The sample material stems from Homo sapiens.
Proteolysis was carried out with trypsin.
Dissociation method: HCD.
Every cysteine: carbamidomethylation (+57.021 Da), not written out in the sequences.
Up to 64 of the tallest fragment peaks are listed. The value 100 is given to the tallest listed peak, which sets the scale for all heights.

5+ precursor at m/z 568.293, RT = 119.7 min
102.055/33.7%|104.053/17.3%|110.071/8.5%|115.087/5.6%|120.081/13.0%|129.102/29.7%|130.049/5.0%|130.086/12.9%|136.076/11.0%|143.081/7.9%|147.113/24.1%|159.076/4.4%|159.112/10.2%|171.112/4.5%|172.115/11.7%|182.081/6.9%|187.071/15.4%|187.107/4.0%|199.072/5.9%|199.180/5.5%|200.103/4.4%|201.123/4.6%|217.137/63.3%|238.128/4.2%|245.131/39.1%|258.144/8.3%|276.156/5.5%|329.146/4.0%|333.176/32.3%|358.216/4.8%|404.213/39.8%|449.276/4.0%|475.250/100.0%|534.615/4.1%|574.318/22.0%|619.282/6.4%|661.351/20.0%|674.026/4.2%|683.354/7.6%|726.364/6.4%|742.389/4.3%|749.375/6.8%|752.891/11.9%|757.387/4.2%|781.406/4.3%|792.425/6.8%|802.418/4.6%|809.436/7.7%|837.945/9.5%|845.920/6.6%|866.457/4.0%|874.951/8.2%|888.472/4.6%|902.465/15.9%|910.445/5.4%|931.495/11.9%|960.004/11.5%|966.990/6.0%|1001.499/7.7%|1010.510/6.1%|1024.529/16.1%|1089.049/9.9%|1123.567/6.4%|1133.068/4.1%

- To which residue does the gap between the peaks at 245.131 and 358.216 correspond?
  The step is 113.085; leucine or isoleucine (L/I) has residue mass 113.084 and matches it.

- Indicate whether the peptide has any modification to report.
  No, none.

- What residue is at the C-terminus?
  K, lysine.

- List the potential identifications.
  MLISSIKEKYPSHSFIGEESVAAGEK, confident, 99%

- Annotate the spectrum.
  immonium E 102.055
immonium M 104.053
immonium H 110.071
internal AA-CO 115.087
immonium F 120.081
y1-H2O+ 129.102
y1-NH3+ 130.086
immonium Y 136.076
internal AA 143.081
y1+ 147.113
internal GE-CO 159.076
internal SV-CO 159.112
internal IG 171.112
internal GE 187.071
internal SV 187.107
internal AAG 200.103
internal IS 201.123
a2+ 217.137
y5++ 238.128
b2+ 245.131
y2-H2O+ 258.144
y2+ 276.156
internal AAGE 329.146
y3+ 333.176
b3+ 358.216
y4+ 404.213
y5+ 475.250
b14+++ 534.615
y6+ 574.318
y7+ 661.351
b18+++ 683.354
b19+++ 726.364
b15++ 874.951
b16++ 931.495
b17++ 960.004
b18++ 1024.529
b19++ 1089.049
b20-H2O++ 1123.567